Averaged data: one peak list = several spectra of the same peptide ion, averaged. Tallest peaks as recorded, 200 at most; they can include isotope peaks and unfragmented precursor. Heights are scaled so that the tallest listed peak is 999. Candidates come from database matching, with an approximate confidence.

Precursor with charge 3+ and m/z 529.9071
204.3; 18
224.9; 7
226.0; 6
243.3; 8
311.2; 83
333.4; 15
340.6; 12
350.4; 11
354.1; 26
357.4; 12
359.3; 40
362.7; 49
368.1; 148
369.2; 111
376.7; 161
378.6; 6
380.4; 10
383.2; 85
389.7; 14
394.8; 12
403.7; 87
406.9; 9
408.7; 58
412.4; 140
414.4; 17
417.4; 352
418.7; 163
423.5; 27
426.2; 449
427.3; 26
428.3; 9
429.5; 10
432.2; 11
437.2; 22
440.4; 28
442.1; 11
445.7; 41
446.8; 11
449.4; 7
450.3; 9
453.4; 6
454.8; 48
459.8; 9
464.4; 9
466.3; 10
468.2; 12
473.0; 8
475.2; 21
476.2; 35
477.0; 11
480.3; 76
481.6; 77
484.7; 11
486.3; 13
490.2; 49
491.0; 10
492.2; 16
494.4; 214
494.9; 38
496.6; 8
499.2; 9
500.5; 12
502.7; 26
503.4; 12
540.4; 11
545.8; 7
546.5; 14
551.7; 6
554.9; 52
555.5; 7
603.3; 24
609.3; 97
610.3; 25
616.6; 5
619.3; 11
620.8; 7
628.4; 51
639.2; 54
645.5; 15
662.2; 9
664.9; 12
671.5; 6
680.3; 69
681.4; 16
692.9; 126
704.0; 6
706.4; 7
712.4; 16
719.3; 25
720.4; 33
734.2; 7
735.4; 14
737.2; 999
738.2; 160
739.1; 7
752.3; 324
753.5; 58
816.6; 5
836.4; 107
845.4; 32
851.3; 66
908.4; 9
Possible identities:
#1 SHGEGGNLVGAEM[Oxidation]EGK 0.99
Modified residues: oxidation on M13
Chemical formula: C63H102N20O26S
Monoisotopic mass: 1586.6995 Da
Bonds covered: 8 of 15
Organism: Schizosaccharomyces pombe
Stretches of unproven order: S1-N7, G15-K16
Annotation:
368.1: b8-NH3++ or b8-H2O++
376.7: b8++
383.2: a4
417.4: b9-H2O++
418.7: y8++
426.2: b9++
445.7: b10-H2O++
454.8: b10++
475.2: y9++
480.3: y4
490.2: b11++
554.9: b12++
609.3: y5
610.3: y5 iso1
628.4: b13++
639.2: b7
680.3: y6
681.4: y6 iso1
692.9: b14++
719.3: y7-H2O
737.2: y7
738.2: y7 iso1
752.3: b8
836.4: y8
851.3: b9

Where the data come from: The origin of the sample is Schizosaccharomyces pombe. Fragmentation by CID. Expect fragment mass errors of up to 0.5 m/z.